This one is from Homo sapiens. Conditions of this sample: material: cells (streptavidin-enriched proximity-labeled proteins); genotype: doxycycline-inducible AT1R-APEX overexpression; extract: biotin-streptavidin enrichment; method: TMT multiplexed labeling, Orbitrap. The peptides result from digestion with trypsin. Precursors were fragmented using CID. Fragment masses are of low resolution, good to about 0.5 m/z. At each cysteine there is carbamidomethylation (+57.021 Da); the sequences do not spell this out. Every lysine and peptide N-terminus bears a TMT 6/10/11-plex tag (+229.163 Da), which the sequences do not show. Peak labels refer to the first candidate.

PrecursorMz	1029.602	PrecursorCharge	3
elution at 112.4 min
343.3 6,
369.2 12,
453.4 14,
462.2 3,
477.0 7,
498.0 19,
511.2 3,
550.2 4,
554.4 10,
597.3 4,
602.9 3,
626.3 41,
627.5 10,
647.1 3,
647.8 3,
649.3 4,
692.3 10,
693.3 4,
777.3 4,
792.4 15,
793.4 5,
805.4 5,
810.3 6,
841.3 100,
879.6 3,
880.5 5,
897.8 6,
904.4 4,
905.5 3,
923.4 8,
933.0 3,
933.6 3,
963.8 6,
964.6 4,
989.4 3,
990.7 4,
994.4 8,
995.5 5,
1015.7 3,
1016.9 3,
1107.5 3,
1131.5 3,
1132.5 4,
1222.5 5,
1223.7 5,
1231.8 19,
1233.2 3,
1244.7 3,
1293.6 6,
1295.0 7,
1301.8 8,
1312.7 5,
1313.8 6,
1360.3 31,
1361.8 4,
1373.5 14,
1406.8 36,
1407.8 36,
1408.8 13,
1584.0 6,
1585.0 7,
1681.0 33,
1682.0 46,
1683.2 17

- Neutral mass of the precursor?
  Applying (m/z − 1.00728) × 3 yields 3085.784 Da.

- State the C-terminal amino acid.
  Arginine [R].

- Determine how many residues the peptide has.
  Residue count: 27.

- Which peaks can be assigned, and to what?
  343.3: b1, 369.2: y3, 498.0: b8++, 511.2: b3, 554.4: b9++, 626.3: b4, 627.5: b4 M+1, 692.3: y6, 693.3: y6 M+1, 792.4: y14++ or b6-H2O, 805.4: y7, 810.3: b6, 841.3: y15++, 904.4: y8, 923.4: b7, 933.0: y17++, 990.7: y18++, 994.4: b8, 995.5: b8 M+1, 1107.5: b9, 1131.5: y10, 1244.7: y11, 1293.6: b11, 1406.8: b12, 1407.8: b12 M+1, 1584.0: y14, 1681.0: y15

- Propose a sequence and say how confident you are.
  LPADPSLALDALPPELLVQVLSHVPPR
Estimated probability: 99%

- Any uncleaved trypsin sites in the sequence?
  Missed sites: 0.

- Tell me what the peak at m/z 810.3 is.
  At m/z 810.3: b6, corresponding to the first 6 residues (LPADPS), charge 1+.

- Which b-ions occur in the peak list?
  b1, b3, b4, b6, b7, b8, b9, b11 and b12.